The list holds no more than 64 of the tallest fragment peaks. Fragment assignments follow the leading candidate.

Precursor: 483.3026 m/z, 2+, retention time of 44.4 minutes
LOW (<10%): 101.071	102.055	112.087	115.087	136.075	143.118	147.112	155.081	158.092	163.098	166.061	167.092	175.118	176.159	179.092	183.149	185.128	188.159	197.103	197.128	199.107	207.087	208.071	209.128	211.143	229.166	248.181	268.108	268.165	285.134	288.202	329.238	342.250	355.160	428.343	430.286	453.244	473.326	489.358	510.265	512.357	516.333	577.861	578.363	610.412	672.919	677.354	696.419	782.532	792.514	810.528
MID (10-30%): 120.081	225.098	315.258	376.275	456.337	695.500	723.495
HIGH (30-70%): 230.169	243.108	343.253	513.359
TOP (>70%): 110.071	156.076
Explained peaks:
  156.08 y1
  243.11 y2
  453.24 y4
  510.27 y5
  343.25 b1
  456.34 b2
  513.36 b3
  610.41 b4
  723.50 b5
  810.53 b6
  225.10 y2-H2O
  792.51 b6-H2O
  315.26 a1
  428.34 a2
  695.50 a5
  782.53 a6
  155.08 internal GP
  183.15 internal PL-CO
  211.14 internal PL
  268.17 internal IGP
  110.07 immonium H
  230.17 intact tag
Possible peptides: {"[TMT6plex]-LIGPLSH": 0.50, "[TMT6plex]-ILGPLSH": 0.50}

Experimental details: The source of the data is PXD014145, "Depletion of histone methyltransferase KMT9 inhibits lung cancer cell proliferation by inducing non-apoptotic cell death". Sampled organism(s): Homo sapiens. The sample: strain: A549; material: cells; time: 3 days after transfection; medium: DMEM with 10% fetal calf serum; mixed conditions: siControl and siKMT9alpha knock-down, 4 replicates each. The protein sample was treated with trypsin for digestion. Mass spectrometer: Q Exactive. Fragmentation method: HCD.